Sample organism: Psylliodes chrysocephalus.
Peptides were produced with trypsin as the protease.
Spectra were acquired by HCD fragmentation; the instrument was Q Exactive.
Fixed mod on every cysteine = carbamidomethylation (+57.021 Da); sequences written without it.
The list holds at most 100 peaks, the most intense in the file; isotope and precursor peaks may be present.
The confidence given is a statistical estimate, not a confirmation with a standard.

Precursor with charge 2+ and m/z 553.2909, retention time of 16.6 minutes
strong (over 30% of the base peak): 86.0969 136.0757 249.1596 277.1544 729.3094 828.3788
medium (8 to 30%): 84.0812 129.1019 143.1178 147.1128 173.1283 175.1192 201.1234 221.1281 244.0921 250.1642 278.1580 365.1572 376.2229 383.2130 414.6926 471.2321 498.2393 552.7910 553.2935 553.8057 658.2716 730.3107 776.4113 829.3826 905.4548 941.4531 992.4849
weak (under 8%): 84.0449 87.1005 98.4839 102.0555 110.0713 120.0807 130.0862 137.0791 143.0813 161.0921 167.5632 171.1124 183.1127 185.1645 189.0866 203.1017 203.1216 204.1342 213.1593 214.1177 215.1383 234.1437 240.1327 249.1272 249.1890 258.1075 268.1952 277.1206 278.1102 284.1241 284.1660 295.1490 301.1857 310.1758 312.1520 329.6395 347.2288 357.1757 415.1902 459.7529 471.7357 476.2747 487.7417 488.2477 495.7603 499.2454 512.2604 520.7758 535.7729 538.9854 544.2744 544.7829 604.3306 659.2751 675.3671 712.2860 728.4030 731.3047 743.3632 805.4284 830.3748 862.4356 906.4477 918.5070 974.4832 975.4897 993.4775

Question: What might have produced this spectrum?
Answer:
#1 ISETAQEISK (confidence 0.99)

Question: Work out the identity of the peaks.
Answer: immonium L/I at 86.0969 | prec 2+ at 553.2935 | y9 at 992.4849 | y1 at 147.1128 | y1-H2O at 129.1019 | b2 at 201.1234 | a2 at 173.1283 | y8 at 905.4548 | y7 at 776.4113 | immonium K-NH3 at 84.0812 | b9-H2O at 941.4531 | y2 at 234.1437 | b2-H2O at 183.1127 | y6 at 675.3671 | y9-H2O at 974.4832 | y5 at 604.3306 | immonium E-H2O at 84.0449 | immonium E at 102.0555 | y1-NH3 at 130.0862 | y3 at 347.2288 | prec-NH3 2+ at 544.7829 | y4 at 476.2747 | y9-H2O 2+ at 487.7417 | b3-H2O at 312.1520 | immonium L/I 13C at 87.1005 | y9-H2O 13C at 975.4897 | y9-H2O 2+ 13C at 488.2477

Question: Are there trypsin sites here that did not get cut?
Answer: No missed cleavages.

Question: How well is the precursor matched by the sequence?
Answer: Calculated m/z: 553.2904; error: +0.9 ppm.

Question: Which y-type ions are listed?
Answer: y1, y2, y3, y4, y5, y6, y7, y8 and y9.